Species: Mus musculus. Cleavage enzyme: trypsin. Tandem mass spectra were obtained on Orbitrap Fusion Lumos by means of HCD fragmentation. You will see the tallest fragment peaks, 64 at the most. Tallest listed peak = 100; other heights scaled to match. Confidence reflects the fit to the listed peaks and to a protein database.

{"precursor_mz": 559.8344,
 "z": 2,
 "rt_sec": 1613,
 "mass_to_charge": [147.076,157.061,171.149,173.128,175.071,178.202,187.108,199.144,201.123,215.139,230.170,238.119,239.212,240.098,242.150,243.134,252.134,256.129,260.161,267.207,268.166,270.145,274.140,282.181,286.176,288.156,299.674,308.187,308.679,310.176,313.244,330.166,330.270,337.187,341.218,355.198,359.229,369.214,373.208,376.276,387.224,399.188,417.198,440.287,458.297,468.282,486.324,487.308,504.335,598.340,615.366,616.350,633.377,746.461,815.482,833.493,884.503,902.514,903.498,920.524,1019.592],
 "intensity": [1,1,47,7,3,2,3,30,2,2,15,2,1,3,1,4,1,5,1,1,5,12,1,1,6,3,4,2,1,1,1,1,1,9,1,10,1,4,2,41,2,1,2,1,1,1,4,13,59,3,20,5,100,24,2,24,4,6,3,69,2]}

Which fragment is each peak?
[(633.377, "y3"), (920.524, "y6"), (504.335, "y2"), (171.149, "a2"), (376.276, "y1"), (199.144, "b2"), (746.461, "y4"), (833.493, "y5"), (615.366, "y3-H2O"), (230.170, "cleaved tag"), (487.308, "y2-NH3"), (270.145, "int. SSI-H2O"), (355.198, "b4-H2O"), (173.128, "int. SI-CO"), (902.514, "y6-H2O"), (286.176, "b3"), (616.350, "y3-NH3"), (268.166, "b3-H2O"), (256.129, "int. VSS-H2O"), (243.134, "int. IE"), (486.324, "y2-H2O"), (288.156, "int. SSI"), (903.498, "y6-NH3"), (187.108, "int. VS"), (175.071, "int. SS"), (417.198, "int. SSIE"), (201.123, "int. SI"), (1019.592, "y7"), (215.139, "int. IE-CO"), (815.482, "y5-H2O"), (387.224, "int. VSSI"), (373.208, "b4"), (147.076, "int. SS-CO"), (157.061, "int. SS-H2O"), (330.166, "int. SIE"), (468.282, "b5-H2O"), (274.140, "int. VSS")]

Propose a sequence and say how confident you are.
1. VVSSIEQK[TMT6plex] (99%)

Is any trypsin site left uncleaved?
Missed cleavages: none.

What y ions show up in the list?
y1, y2, y3, y4, y5, y6 and y7.

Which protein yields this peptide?
14-3-3 protein zeta/delta (Ywhaz, P63101), residues 61 to 68 (shared; other genes: 1).